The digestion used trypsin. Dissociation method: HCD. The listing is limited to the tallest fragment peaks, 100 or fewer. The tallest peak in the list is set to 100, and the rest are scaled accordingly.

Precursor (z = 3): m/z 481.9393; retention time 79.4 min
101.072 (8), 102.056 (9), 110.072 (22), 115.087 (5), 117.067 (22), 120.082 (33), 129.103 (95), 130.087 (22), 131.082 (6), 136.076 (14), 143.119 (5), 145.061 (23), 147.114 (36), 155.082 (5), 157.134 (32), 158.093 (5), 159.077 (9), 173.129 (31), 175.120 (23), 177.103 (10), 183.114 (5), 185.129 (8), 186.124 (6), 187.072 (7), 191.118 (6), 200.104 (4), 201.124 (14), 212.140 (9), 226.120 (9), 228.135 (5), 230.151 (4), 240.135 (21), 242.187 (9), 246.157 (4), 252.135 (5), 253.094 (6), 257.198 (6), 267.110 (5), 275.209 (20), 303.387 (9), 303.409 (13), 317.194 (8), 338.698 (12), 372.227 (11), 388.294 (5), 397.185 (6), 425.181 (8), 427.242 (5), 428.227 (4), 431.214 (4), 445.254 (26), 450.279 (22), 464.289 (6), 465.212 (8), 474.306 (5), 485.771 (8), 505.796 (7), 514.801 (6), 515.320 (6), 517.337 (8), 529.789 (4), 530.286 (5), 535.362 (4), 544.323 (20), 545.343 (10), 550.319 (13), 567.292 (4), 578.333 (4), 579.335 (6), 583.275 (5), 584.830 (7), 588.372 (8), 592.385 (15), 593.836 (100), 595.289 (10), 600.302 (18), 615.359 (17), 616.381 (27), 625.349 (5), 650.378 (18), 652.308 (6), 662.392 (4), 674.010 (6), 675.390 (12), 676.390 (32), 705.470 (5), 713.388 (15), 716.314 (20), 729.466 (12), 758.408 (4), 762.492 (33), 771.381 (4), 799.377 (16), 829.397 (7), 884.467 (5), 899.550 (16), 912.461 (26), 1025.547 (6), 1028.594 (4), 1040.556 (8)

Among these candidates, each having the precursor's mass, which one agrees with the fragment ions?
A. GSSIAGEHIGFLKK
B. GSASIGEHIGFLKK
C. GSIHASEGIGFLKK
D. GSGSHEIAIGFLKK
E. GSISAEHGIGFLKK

E - GSISAEHGIGFLKK.

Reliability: firm, 99%
Peak annotations: 147.11 [y1]; 275.21 [y2]; 388.29 [y3]; 535.36 [y4]; 592.39 [y5]; 705.47 [y6]; 762.49 [y7]; 899.55 [y8]; 450.28 [y8++]; 1028.59 [y9]; 514.80 [y9++]; 550.32 [y10++]; 593.84 [y11++]; 650.38 [y12++]; 145.06 [b2]; 129.10 [y1-H2O]; 130.09 [y1-NH3]; 257.20 [y2-H2O]; 505.80 [y9-H2O++]; 584.83 [y11-H2O++]; 240.14 [b3-H2O]; 117.07 [a2]; 230.15 [a3]; 228.14 [GIG internal]; 425.18 [SAEH internal]; 102.06 [Imm-E]; 110.07 [Imm-H]; 120.08 [Imm-F]
Likely also present: KDVQEIIAAAQKK (3+, m/z 481.29): 474.31 [y4]; 545.34 [y5]; 600.30 [b5]; 616.38 [y6]; 713.39 [b6]; 729.47 [y7]